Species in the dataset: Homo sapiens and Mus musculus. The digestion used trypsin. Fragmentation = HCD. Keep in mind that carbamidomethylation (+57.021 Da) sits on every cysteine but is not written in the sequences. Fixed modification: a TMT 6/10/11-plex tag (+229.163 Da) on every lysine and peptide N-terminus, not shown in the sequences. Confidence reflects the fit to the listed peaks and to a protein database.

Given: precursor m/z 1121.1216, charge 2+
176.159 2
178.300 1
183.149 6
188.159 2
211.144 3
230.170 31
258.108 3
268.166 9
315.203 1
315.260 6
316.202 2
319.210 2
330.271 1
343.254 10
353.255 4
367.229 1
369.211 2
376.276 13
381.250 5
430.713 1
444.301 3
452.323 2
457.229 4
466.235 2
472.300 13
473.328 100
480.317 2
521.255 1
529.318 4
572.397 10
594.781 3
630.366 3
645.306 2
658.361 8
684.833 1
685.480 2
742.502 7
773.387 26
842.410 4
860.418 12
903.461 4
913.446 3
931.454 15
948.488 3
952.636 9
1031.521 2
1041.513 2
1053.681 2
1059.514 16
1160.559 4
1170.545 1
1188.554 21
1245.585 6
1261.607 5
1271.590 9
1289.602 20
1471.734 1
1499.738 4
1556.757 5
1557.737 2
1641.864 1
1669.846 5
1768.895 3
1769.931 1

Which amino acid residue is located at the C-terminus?
Lysine, i.e. K.

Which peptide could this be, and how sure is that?
1) LEGEDSAQETPIGLVPK, high

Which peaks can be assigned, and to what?
183.15: int(PI-CO) | 211.14: int(PI) | 230.17: intact tag | 258.11: int(QE) | 268.17: int(PIG) | 315.26: a1 | 343.25: b1 | 369.21: int(TPIG) | 376.28: y1 | 381.25: int(PIGL) | 444.30: a2 | 472.30: b2 | 473.33: y2 | 480.32: int(PIGLV) | 529.32: b3 | 572.40: y3 | 630.37: a4 | 658.36: b4 | 685.48: y4 | 742.50: y5 | 773.39: b5 | 842.41: b6-H2O | 860.42: b6 | 903.46: a7 | 913.45: b7-H2O | 931.45: b7 | 952.64: y7 | 1031.52: a8 | 1041.51: b8-H2O | 1053.68: y8 | 1059.51: b8 | 1160.56: a9 | 1170.55: b9-H2O | 1188.55: b9 | 1261.61: a10 | 1271.59: b10-H2O | 1289.60: b10 | 1499.74: b12 | 1556.76: b13 | 1669.85: b14 | 1769.93: y15